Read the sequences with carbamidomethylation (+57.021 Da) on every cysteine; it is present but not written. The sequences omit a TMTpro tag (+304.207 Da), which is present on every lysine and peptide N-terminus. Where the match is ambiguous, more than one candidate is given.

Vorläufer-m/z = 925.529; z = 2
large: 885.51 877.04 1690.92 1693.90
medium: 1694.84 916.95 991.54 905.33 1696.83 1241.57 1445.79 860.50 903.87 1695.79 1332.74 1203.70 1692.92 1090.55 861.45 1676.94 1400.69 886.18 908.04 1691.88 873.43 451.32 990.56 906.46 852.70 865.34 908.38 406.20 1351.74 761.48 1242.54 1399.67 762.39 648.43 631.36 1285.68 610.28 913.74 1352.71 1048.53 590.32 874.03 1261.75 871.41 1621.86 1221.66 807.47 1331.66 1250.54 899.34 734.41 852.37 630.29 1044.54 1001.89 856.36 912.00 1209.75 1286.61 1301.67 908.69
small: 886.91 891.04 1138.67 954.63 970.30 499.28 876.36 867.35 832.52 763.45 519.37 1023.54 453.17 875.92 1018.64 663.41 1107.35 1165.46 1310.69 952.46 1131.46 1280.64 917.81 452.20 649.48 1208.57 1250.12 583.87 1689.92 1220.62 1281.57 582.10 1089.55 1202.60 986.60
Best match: TIELVGTLENLTSR (confidence 0.90)
Matched intensity: 9%
Measured neutral mass: 1849.043 Da
Peaks accounted for: 406.20 [b(1)], 519.37 [b(2)], 590.32 [y(5)], 630.29 [b(3)-18], 648.43 [b(3)], 649.48 [b(3) iso1], 761.48 [b(4)], 860.50 [b(5)], 990.56 [y(9)], 1018.64 [b(7)], 1089.55 [y(10)], 1202.60 [y(11)], 1331.66 [y(12)]

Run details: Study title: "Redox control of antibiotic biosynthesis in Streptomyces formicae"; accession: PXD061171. The sample was prepared from Streptomyces formicae. The sample: material: whole-cell biomass; medium: SFM agar; time: 5 days growth. Digestion protease: trypsin. Note that the data were acquired on Orbitrap Eclipse with CID fragmentation. Fragments were measured at unit resolution, so match them within 0.5 m/z.